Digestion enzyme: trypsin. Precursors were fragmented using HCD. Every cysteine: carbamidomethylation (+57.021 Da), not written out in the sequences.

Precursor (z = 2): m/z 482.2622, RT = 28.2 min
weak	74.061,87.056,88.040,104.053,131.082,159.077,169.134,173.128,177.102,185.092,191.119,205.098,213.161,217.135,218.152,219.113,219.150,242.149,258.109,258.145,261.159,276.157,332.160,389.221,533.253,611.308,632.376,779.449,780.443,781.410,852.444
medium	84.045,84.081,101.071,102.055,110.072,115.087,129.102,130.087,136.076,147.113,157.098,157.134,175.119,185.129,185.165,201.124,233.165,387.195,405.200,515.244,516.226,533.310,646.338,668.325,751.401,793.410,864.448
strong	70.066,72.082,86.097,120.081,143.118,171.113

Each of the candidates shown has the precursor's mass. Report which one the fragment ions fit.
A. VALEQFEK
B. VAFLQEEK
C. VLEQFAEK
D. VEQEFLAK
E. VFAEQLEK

The answer is B. Matches (b and y ions) = 5 for A, 8 for B, 4 for C, 3 for D and 4 for E.

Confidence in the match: near certain
Peak labels:
Imm-V: 72.082
Imm-E-H2O: 84.045
Imm-K-NH3: 84.081
Imm-L/I: 86.097
Imm-Q: 101.071
Imm-E: 102.055
Imm-F: 120.081
y1-H2O: 129.102
y1-NH3: 130.087
a2: 143.118
y1: 147.113
b2: 171.113
internal AF-CO: 191.119
internal AF: 219.113
internal FL-CO: 233.165
internal LQ: 242.149
internal QE: 258.109
y2-H2O: 258.145
internal FL: 261.159
y2: 276.157
internal FLQ: 389.221
y3: 405.200
y4-H2O: 515.244
y4-NH3: 516.226
y4: 533.253
y5: 646.338
y6: 793.410
y7: 864.448